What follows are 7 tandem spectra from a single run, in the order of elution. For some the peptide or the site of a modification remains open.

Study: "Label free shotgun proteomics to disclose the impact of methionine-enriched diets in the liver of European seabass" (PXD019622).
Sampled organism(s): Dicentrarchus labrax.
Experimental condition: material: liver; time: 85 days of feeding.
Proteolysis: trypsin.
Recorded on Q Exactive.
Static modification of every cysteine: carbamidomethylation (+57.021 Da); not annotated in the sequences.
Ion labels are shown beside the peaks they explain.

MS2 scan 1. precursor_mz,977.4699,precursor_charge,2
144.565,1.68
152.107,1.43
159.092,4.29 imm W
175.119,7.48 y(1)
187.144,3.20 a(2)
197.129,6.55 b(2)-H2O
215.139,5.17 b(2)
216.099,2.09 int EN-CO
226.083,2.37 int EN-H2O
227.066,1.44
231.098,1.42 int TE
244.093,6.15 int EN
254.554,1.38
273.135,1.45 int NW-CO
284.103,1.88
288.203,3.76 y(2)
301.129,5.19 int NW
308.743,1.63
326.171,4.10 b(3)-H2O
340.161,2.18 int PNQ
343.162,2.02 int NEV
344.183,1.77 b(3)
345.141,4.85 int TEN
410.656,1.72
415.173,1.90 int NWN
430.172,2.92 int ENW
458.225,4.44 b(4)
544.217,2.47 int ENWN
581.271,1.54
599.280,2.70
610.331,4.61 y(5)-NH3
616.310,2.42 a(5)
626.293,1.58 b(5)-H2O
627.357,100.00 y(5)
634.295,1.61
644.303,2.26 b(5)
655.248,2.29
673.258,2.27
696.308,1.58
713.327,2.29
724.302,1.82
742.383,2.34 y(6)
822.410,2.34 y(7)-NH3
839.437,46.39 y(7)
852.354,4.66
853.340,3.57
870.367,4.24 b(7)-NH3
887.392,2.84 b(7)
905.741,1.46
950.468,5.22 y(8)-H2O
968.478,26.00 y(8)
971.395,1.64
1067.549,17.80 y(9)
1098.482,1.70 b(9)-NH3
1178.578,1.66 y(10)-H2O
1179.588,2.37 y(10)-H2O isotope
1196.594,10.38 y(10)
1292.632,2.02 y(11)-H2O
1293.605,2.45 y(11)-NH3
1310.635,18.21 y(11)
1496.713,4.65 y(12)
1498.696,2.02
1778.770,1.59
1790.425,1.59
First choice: LTENWNEVEPDPNQLR
Estimated confidence: very strong, 99%
Other candidates: -
Molecular formula: C84H128N24O30 | Calculated monoisotopic mass: 1952.9228 Da | Backbone bonds with an ion: 12 of 15 | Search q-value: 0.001 | Protein's organism: Dicentrarchus labrax

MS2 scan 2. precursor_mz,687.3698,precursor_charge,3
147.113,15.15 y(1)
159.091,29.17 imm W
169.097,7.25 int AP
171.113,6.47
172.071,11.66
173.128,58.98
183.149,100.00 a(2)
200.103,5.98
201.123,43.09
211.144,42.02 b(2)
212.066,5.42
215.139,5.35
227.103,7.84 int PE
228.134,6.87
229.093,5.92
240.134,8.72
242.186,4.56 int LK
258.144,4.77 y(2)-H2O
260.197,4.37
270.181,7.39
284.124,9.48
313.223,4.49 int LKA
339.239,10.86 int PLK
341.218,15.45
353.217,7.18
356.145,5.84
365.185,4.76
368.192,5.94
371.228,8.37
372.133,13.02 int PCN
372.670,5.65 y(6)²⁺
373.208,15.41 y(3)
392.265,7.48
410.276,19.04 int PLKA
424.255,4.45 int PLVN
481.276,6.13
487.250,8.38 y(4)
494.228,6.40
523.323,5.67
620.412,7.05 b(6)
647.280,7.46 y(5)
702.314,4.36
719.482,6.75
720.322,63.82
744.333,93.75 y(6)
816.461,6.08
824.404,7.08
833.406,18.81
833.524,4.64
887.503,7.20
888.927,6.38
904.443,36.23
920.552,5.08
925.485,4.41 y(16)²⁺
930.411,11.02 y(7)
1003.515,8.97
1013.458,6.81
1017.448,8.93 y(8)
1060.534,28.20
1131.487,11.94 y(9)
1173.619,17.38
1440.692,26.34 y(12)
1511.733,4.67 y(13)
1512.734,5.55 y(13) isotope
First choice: PLPLKAPLVNSWPCNPEK
Estimated confidence: very strong, 99%
Other candidates: -
Molecular formula: C95H150N24O25S | Calculated monoisotopic mass: 2059.0925 Da | Backbone bonds with an ion: 11 of 17 | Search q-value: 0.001 | Protein's organism: Dicentrarchus labrax

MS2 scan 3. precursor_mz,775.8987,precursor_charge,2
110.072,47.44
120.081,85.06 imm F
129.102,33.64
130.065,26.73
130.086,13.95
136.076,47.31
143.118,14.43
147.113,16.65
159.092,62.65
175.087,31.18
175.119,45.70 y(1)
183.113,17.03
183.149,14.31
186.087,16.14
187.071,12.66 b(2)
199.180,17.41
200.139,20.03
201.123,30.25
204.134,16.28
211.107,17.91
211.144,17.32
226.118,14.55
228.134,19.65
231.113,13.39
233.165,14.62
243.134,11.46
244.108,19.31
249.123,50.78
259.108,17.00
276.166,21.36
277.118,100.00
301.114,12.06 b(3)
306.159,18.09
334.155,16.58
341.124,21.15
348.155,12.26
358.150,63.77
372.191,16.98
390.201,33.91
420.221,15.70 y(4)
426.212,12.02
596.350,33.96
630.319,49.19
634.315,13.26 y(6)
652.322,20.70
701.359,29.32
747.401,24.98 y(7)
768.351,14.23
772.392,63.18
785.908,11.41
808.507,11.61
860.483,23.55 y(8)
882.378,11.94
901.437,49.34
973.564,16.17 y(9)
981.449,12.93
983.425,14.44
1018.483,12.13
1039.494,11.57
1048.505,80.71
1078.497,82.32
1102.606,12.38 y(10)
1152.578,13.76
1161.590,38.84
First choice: GENFEIIIVDTSGR as its M+1 isotope
Estimated confidence: strong, 90%
Other candidates: -
Molecular formula: C67H108N18O24 | Calculated monoisotopic mass: 1548.7784 Da | Backbone bonds with an ion: 9 of 13 | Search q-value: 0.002 | Protein's organism: Dicentrarchus labrax

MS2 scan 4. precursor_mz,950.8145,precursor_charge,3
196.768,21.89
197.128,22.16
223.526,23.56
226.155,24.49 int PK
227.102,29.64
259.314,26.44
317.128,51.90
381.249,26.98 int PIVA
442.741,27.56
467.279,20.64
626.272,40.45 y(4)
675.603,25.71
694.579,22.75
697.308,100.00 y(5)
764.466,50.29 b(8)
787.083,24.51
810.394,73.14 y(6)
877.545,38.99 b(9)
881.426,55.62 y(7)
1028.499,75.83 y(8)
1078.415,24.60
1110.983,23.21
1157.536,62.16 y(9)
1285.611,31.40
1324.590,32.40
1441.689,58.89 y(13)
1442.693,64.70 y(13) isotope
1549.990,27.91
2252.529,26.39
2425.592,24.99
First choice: SPKPIVAAIN(+0.98)GSCLGGGLEFAIACQYR
Estimated confidence: strong, 90%
Other candidates: -
Molecular formula: C125H200N34O38S2 | Calculated monoisotopic mass: 2849.4204 Da | Backbone bonds with an ion: 9 of 26

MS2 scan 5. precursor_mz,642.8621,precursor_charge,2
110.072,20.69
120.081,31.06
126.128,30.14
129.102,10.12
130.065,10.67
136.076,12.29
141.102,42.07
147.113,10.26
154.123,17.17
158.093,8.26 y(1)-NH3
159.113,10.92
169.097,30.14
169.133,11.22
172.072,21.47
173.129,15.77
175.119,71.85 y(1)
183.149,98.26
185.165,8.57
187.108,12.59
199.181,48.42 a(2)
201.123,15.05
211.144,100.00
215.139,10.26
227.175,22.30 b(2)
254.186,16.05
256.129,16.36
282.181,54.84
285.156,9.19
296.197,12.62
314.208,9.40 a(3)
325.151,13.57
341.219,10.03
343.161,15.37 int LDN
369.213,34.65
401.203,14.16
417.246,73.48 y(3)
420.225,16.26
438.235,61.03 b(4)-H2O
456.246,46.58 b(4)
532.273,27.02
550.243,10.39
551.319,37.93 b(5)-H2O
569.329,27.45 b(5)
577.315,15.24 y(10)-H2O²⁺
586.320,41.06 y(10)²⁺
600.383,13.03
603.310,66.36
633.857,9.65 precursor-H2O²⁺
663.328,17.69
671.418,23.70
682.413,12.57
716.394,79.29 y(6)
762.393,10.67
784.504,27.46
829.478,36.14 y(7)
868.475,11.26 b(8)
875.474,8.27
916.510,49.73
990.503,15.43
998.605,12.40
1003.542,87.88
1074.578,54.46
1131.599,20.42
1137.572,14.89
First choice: LLDNLVAELQ(+0.98)R
Estimated confidence: strong, 95%
Other candidates: -
Molecular formula: C56H97N15O19 | Calculated monoisotopic mass: 1283.7085 Da | Backbone bonds with an ion: 6 of 10 | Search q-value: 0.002 | Protein's organism: Dicentrarchus labrax

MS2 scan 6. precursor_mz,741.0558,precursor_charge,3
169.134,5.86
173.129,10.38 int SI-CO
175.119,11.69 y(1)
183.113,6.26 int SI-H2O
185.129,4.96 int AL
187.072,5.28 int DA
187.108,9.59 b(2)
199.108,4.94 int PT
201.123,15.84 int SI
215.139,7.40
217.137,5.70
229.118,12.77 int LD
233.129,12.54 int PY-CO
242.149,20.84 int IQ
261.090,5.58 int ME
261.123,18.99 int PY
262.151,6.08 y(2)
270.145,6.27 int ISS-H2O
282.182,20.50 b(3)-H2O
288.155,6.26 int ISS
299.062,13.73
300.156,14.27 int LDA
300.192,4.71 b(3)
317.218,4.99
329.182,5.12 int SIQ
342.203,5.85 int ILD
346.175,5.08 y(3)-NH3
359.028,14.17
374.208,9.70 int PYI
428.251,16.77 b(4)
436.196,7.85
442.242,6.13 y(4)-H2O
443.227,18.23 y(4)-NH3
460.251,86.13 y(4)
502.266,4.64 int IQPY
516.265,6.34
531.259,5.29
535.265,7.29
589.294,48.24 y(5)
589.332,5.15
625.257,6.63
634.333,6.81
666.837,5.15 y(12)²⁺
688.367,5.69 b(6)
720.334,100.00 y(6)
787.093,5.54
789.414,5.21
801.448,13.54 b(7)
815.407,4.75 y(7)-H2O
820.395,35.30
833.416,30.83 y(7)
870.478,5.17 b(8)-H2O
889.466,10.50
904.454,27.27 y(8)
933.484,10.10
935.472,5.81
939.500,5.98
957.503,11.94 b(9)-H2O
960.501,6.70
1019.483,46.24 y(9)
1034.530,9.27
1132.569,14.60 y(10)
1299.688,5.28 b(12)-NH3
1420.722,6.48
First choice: VSIQPYISSILDALMEPTSR as its M+1 isotope
Estimated confidence: very strong, 99%
Other candidates: -
Molecular formula: C98H162N24O32S | Calculated monoisotopic mass: 2219.1508 Da | Backbone bonds with an ion: 15 of 19 | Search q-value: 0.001 | Protein's organism: Dicentrarchus labrax

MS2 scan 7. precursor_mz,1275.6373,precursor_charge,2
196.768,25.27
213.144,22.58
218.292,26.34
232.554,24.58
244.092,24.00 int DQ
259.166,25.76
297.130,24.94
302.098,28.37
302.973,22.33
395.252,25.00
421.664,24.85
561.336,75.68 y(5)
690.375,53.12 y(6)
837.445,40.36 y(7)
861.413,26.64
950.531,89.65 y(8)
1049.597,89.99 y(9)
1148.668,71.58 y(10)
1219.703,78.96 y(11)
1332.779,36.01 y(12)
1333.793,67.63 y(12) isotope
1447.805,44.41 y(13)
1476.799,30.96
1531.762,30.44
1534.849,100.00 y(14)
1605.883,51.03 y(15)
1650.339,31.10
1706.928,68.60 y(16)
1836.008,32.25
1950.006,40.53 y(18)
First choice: VNADAEDQTASDLAVVLFETATLR as its M+1 isotope
Estimated confidence: weak, 60%
Other candidates: VN(+0.98)ADAEDQTASDLAVVLFETATLR - very weak, 35%
A deamidated peptide is hard to tell from a heavier isotope of the unmodified one.